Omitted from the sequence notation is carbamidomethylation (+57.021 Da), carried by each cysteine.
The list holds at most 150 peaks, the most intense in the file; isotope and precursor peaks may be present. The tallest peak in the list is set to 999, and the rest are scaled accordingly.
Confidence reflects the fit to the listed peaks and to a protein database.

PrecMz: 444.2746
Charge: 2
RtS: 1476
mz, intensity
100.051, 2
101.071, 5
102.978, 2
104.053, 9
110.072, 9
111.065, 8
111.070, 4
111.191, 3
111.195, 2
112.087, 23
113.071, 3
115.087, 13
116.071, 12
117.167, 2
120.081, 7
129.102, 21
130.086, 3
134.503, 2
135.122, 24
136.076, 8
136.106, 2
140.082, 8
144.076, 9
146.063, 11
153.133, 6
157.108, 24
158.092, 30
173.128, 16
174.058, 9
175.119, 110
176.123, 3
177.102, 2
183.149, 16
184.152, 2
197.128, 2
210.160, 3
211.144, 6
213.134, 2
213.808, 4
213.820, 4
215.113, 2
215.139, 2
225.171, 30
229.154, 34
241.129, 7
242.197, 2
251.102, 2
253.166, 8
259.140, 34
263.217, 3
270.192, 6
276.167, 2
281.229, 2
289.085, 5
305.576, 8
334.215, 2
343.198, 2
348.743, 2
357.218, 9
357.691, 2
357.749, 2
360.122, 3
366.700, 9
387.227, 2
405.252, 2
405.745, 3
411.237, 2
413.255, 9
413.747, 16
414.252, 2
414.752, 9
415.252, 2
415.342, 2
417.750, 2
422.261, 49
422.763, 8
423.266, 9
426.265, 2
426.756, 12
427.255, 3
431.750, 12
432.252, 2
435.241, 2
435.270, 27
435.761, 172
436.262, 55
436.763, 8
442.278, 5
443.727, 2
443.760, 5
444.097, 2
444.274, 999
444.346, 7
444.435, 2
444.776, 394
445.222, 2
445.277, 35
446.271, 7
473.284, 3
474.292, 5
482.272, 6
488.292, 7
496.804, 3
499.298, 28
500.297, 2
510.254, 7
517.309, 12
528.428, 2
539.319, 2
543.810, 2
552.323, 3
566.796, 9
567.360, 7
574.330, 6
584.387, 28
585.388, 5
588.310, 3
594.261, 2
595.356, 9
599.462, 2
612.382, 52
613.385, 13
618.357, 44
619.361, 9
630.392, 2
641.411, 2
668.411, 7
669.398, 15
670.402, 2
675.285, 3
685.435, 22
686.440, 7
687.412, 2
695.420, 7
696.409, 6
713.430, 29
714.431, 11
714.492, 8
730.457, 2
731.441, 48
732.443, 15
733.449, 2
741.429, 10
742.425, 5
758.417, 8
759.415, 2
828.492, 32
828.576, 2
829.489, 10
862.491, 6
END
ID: RLTAGLTR (secure)
Fragment ions:
m/z 112.087: Imm-R-NH3
m/z 157.108: y1-H2O
m/z 158.092: y1-NH3
m/z 175.119: y1
m/z 176.123: y1 13C
m/z 197.128: LT-H2O internal
m/z 215.139: LT internal
m/z 242.197: a2
m/z 253.166: b2-NH3
m/z 259.140: y2-NH3
m/z 270.192: b2
m/z 276.167: y2
m/z 343.198: LTAG internal
m/z 357.218: b7++
m/z 435.270: precursor-H2O++
m/z 435.761: precursor-NH3++
m/z 436.262: precursor-NH3++ 13C
m/z 436.763: precursor-NH3++ 13C2
m/z 442.278: b4
m/z 444.274: precursor++
m/z 444.776: precursor++ 13C
m/z 445.277: precursor++ 13C2
m/z 446.271: y4
m/z 482.272: b5-NH3
m/z 499.298: b5
m/z 500.297: b5 13C
m/z 517.309: y5
m/z 584.387: a6
m/z 585.388: a6 13C
m/z 595.356: b6-NH3
m/z 612.382: b6
m/z 613.385: b6 13C
m/z 618.357: y6
m/z 619.361: y6 13C
m/z 685.435: a7
m/z 686.440: a7 13C
m/z 695.420: b7-H2O
m/z 696.409: b7-NH3
m/z 713.430: b7
m/z 714.431: b7 13C
m/z 731.441: y7
m/z 732.443: y7 13C
m/z 733.449: y7 13C2

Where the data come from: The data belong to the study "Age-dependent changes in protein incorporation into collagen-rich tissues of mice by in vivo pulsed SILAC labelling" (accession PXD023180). Derived from Mus musculus. Conditions of this sample: treatment: pulsed SILAC heavy lysine diet. The enzyme used for digestion was trypsin. MS2 fragmentation method: HCD.